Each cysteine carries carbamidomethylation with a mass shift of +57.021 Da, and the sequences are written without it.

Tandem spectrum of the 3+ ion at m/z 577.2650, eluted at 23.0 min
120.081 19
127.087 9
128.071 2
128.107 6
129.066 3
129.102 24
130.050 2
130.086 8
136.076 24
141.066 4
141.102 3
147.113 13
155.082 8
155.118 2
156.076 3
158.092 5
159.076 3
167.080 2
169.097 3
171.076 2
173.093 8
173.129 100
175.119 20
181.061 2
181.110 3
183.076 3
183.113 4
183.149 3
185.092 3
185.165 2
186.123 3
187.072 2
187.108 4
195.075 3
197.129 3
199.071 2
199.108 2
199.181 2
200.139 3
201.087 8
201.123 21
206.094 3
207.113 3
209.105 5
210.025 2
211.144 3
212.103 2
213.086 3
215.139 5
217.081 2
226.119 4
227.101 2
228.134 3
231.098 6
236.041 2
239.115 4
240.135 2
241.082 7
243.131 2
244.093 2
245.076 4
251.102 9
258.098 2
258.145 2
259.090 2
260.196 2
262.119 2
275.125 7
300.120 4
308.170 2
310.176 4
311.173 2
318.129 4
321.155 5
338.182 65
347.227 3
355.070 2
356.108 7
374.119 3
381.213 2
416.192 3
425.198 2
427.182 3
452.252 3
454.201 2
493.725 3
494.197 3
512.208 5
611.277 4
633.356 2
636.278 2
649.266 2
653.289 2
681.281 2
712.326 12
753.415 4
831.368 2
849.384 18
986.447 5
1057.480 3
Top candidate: SLEEDVAHHTTGDYR
Confidence: fair
Other possibilities: SIEEDVAHHTTGDYR, speculative
Mass alone cannot separate the I and L versions.
Neutral mass: 1728.773 Da
Ions assigned (first sequence): 173.129 [a2+]; 338.182 [y2+]; 136.076 [imm Y]; 201.123 [b2+]; 175.119 [y1+]; 849.384 [y7+]; 712.326 [y6+]; 356.108 [int(EED-H2O)]; 275.125 [int(HH)]; 209.105 [int(AH)]; 158.092 [y1-NH3+]; 321.155 [y2-NH3+]; 215.139 [int(LE-CO)]; 986.447 [y8+]; 611.277 [y5+]; 239.115 [int(HT)]; 245.076 [int(ED)]; 141.066 [int(TG-H2O)]; 183.113 [b2-H2O+]; 374.119 [int(EED)]; 159.076 [int(TG)]; 493.725 [y8++]; 416.192 [y7-H2O++]; 1057.480 [y9+]; 181.110 [int(AH-CO)]; 831.368 [y7-H2O+]; 217.081 [int(ED-CO)]; 425.198 [y7++]; 243.131 [int(LE)]; 308.170 [int(VAH)]

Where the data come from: Cleavage enzyme: trypsin. Ion dissociation was performed by HCD.